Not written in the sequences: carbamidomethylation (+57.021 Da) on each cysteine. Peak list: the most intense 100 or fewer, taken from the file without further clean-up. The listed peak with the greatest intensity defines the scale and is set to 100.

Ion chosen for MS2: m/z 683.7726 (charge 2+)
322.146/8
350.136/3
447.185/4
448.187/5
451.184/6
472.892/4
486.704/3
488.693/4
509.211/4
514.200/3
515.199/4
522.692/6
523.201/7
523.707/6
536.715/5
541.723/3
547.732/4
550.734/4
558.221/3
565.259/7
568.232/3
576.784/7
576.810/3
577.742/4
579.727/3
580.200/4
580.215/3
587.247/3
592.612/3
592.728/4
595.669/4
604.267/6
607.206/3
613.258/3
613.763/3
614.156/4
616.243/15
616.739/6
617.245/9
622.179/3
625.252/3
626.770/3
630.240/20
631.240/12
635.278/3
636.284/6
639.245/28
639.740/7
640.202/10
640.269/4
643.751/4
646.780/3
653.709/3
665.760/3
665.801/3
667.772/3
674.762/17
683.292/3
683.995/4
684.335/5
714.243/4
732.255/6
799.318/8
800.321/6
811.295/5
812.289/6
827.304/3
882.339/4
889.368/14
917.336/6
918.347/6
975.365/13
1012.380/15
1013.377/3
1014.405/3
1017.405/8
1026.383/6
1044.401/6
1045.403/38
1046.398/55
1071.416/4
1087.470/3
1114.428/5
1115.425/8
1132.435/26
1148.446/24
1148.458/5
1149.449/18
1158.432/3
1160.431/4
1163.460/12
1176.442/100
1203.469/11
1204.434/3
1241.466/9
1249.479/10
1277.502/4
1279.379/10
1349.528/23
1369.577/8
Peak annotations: 322.146 = y3 | 350.136 = b3 | 509.211 = y9²⁺ | 514.200 = b9-H2O²⁺ | 523.201 = b9²⁺ | 523.707 = b9²⁺ 13C | 579.727 = b10-H2O²⁺ | 630.240 = b11-H2O²⁺ | 636.284 = y6 | 639.245 = b11²⁺ | 674.762 = p-H2O²⁺ | 917.336 = b7 | 918.347 = b7 13C | 1017.405 = y9 | 1045.403 = b9 | 1114.428 = y10-H2O | 1132.435 = y10 | 1148.446 = a10 | 1149.449 = a10 13C | 1158.432 = b10-H2O | 1176.442 = b10 | 1203.469 = y11 | 1277.502 = b11
Best match: YADEDHWGAMTA - 0.99
Precursor mass error: +0.8 ppm
Backbone bonds with an ion: 8 of 11
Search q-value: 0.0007
From protein: TonB-dependent receptor (CCNA_01859, A0A0H3C8C8)
Protein positions: 325-336
Organism: Caulobacter vibrioides
Cleavage: one end was not made by the enzyme

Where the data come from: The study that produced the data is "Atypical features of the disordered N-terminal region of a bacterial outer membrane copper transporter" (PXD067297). The sample analysed here came from Caulobacter vibrioides NA1000. Sample details: strain: NA1000; medium: PYE. Protease used: trypsin. The spectra were recorded on timsTOF Pro.